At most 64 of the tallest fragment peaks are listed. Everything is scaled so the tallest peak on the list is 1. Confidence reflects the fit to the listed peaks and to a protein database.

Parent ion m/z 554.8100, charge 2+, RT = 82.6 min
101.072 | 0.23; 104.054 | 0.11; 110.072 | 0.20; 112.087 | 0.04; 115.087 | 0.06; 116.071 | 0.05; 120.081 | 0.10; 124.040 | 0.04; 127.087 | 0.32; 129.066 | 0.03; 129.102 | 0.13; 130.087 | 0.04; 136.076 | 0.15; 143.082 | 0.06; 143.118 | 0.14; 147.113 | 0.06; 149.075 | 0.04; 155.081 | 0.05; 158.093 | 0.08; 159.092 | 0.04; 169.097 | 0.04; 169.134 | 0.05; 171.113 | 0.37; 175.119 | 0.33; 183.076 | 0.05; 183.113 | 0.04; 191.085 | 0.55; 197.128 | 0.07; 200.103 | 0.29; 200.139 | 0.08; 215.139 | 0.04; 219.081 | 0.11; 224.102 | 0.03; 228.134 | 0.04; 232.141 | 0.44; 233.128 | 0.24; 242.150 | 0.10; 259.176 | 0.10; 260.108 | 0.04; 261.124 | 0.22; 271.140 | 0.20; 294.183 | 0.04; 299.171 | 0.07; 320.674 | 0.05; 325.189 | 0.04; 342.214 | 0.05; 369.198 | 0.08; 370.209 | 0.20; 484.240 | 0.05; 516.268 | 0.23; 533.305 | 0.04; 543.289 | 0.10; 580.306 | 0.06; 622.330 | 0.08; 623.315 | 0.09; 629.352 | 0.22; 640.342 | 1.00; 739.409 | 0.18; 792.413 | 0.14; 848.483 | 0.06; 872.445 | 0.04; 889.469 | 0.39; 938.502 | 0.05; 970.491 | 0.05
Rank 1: VAAQVPPVDGR - secure, 99%
PTMs: none | Chemical formula: C48H81N15O15 | Theoretical neutral mass: 1107.6037 Da | Error: +1.6 ppm | Bond coverage: 7 of 10 | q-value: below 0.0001 | Protein: TldD/PmbA family protein (L490_1726, A0ABR4REA1) | Position in protein: 117-127 | Residues whose order the peaks leave open: V1-A2, P7-D9
Annotated peaks:
101.072 | 0.23 (immonium Q); 104.054 | 0.11 (unassigned); 110.072 | 0.20 (unassigned); 112.087 | 0.04 (immonium R-17); 115.087 | 0.06 (unassigned); 116.071 | 0.05 (unassigned); 120.081 | 0.10 (unassigned); 124.040 | 0.04 (unassigned); 127.087 | 0.32 (unassigned); 129.066 | 0.03 (unassigned); 129.102 | 0.13 (unassigned); 130.087 | 0.04 (unassigned); 136.076 | 0.15 (unassigned); 143.082 | 0.06 (unassigned); 143.118 | 0.14 (a2); 147.113 | 0.06 (unassigned); 149.075 | 0.04 (unassigned); 155.081 | 0.05 (unassigned); 158.093 | 0.08 (y1-17); 159.092 | 0.04 (unassigned); 169.097 | 0.04 (unassigned); 169.134 | 0.05 (unassigned); 171.113 | 0.37 (b2); 175.119 | 0.33 (y1); 183.076 | 0.05 (unassigned); 183.113 | 0.04 (unassigned); 191.085 | 0.55 (unassigned); 197.128 | 0.07 (unassigned); 200.103 | 0.29 (unassigned); 200.139 | 0.08 (unassigned); 215.139 | 0.04 (unassigned); 219.081 | 0.11 (unassigned); 224.102 | 0.03 (unassigned); 228.134 | 0.04 (unassigned); 232.141 | 0.44 (y2); 233.128 | 0.24 (unassigned); 242.150 | 0.10 (b3); 259.176 | 0.10 (unassigned); 260.108 | 0.04 (unassigned); 261.124 | 0.22 (unassigned); 271.140 | 0.20 (int. AAQ); 294.183 | 0.04 (int. VPP); 299.171 | 0.07 (int. AQV); 320.674 | 0.05 (y6^2+); 325.189 | 0.04 (int. QVP); 342.214 | 0.05 (a4); 369.198 | 0.08 (unassigned); 370.209 | 0.20 (b4); 484.240 | 0.05 (unassigned); 516.268 | 0.23 (unassigned); 533.305 | 0.04 (unassigned); 543.289 | 0.10 (y5); 580.306 | 0.06 (unassigned); 622.330 | 0.08 (y6-18); 623.315 | 0.09 (y6-17); 629.352 | 0.22 (unassigned); 640.342 | 1.00 (y6); 739.409 | 0.18 (y7); 792.413 | 0.14 (unassigned); 848.483 | 0.06 (unassigned); 872.445 | 0.04 (unassigned); 889.469 | 0.39 (unassigned); 938.502 | 0.05 (y9); 970.491 | 0.05 (unassigned)
Another precursor seems to contribute: M(+15.99)APYIFGHR (2+), giving 219.081 [b2]; 369.198 [y3]; 516.268 [y4]; 629.352 [y5]; 792.413 [y6]; 889.469 [y7]

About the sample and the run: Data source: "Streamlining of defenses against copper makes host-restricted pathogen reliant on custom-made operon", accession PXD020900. Origin (species): Bordetella bronchiseptica. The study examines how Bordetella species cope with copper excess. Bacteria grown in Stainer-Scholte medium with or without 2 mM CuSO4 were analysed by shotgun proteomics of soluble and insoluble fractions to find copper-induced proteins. Sample conditions: material: cells; medium: Stainer-Scholte medium. Digestion enzyme: trypsin. The spectra were recorded on Q Exactive.